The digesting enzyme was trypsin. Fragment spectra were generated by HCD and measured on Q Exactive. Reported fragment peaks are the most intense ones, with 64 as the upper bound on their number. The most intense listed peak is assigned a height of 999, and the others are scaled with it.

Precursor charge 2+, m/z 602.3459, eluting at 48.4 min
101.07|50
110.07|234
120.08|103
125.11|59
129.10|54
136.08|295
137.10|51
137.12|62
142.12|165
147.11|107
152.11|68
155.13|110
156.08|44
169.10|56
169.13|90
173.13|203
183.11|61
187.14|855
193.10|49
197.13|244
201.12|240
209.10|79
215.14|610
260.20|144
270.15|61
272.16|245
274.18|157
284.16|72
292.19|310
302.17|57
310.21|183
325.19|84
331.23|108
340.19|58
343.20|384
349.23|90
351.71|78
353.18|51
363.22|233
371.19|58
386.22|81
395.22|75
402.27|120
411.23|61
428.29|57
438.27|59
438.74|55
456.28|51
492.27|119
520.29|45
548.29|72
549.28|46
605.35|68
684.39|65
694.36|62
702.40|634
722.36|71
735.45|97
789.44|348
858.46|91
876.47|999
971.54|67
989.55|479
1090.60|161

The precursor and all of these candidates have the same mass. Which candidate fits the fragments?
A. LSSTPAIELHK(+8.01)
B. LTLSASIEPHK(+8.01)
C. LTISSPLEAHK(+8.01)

Candidate C. Counting the matched b and y ions gives 4 for A, 9 for B and 14 for C.

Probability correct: 99%
Annotation:
imm. H: 110.07
y1-H2O: 137.12
y1: 155.13
IS-CO internal: 173.13
IS-H2O internal: 183.11
a2: 187.14
b2-H2O: 197.13
IS internal: 201.12
AH internal: 209.10
b2: 215.14
y2-H2O: 274.18
TIS-H2O internal: 284.16
y2: 292.19
TIS internal: 302.17
b3-H2O: 310.21
PLE internal: 340.19
y6++: 351.71
y3: 363.22
y7-H2O++: 386.22
y7++: 395.22
PLEA internal: 411.23
y8++: 438.74
y4: 492.27
PLEAH internal: 548.29
y5: 605.35
y6-H2O: 684.39
y6: 702.40
y7: 789.44
y8-H2O: 858.46
y8: 876.47
y9-H2O: 971.54
y9: 989.55
y10: 1090.60